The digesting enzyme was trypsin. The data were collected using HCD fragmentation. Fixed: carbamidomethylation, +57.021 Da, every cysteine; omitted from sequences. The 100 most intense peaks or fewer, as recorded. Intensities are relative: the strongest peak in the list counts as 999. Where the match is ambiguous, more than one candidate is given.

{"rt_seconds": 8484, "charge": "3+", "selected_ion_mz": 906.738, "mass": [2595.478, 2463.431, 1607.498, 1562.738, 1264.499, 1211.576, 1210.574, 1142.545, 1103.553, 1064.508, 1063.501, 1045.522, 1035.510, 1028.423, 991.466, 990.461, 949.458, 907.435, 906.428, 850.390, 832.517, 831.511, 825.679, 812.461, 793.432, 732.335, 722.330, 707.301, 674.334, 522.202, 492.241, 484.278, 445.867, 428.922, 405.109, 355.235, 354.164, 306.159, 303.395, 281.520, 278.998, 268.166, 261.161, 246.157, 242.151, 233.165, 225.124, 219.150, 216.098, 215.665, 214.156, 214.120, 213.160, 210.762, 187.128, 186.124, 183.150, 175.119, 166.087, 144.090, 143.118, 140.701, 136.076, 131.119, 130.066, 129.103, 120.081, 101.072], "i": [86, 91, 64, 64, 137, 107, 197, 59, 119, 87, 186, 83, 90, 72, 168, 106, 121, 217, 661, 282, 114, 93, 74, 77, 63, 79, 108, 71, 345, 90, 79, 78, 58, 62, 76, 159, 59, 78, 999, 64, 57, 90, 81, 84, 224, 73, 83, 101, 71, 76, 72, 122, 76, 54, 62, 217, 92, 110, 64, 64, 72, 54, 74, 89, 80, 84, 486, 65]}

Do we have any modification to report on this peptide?
No modification to report.

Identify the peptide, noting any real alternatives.
* FVCDPLQCEDMLFNVQTEWMR, probability 0.99

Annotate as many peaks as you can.
  101.072 Imm-Q
  120.081 Imm-F
  175.119 y1
  219.150 a2
  306.159 y2
  405.109 int(CED)
  492.241 y3
  522.202 b4
  722.330 y5
  732.335 b6
  850.390 y6
  949.458 y7
  1063.501 y8
  1064.508 y8 M+1
  1210.574 y9
  1211.576 y9 M+1
  1264.499 b10

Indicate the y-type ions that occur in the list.
y1, y2, y3, y5, y6, y7, y8 and y9.

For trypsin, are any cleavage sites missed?
None present.